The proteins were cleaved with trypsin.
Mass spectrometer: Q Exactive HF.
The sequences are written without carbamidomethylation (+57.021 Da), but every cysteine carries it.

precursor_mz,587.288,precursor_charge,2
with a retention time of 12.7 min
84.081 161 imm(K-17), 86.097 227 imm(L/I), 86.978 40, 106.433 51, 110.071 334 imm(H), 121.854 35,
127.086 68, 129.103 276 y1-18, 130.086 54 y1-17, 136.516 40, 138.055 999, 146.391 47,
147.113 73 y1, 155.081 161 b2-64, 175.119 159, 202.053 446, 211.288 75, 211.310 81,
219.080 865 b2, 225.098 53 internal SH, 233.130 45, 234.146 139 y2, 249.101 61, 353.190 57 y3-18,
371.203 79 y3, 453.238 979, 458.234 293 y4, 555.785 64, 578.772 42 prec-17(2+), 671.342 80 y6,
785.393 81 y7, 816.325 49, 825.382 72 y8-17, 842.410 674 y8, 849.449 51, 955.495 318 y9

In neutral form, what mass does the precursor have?
Result 1172.561 Da; calc: (m/z − 1.00728) × 2.

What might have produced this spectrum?
AM[+15.9949]IGNNVSHSK
Estimated probability: 99%

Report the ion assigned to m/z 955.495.
The signal at m/z 955.495 corresponds to y9, namely the last 9 residues (IGNNVSHSK), charge 1+.

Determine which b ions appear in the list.
b2.

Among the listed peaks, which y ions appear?
y1, y2, y3, y4, y6, y7, y8 and y9.